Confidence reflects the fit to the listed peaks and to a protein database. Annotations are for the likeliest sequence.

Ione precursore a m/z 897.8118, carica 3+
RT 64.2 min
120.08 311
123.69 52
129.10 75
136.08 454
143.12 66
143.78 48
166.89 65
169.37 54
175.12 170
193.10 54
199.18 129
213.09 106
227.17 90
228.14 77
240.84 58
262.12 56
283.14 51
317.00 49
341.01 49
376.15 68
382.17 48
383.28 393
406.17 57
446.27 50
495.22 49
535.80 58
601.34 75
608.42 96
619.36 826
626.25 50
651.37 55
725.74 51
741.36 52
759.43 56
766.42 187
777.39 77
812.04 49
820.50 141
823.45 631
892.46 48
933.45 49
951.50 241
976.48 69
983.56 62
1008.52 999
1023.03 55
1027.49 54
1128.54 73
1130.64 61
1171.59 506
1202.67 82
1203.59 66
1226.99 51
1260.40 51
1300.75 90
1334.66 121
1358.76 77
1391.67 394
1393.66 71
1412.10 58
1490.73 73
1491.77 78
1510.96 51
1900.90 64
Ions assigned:
175.12  y1 +R
619.36  y5
766.42  y6 +F
823.45  y7 +G
951.50  y8 +Q
1008.52  y9 +G
1171.59  y10 +Y
1334.66  y11 +Y
1391.67  y12 +G
1490.73  y13 +V
227.17  b2 +IL
383.28  b3 +R
608.42  b5 +PK
820.50  b7 +PD
983.56  b8 +Y
1130.64  b9 +F
601.34  b10^2 +A
1300.75  b11 +V
199.18  a2
213.09  int. PD
228.14  int. AVG
376.15  int. PDY
382.17  int. YFA
406.17  int. YGQG
120.08  Imm-F
136.08  Imm-Y
Proposed sequence: ILRPKPDYFAVGYYGQGFPSFLR
Estimated confidence: 0.99
Theoretical neutral mass: 2690.4009 Da
Mass error: +4.7 ppm
Bond coverage: 16 of 22
Source protein: Dedicator of cytokinesis protein 2 (DOCK2, Q92608)
Neutral mass: 2690.414 Da

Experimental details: Sample: Homo sapiens. Sample details: clinical group: histologically normal; time: adult; material: CD4+ T cells; extract: SDS-PAGE gel protein fractionation; method: gel fractionation, LTQ Orbitrap Velos; fraction: 38. The proteins were cleaved with trypsin. Precursor fragmentation: HCD.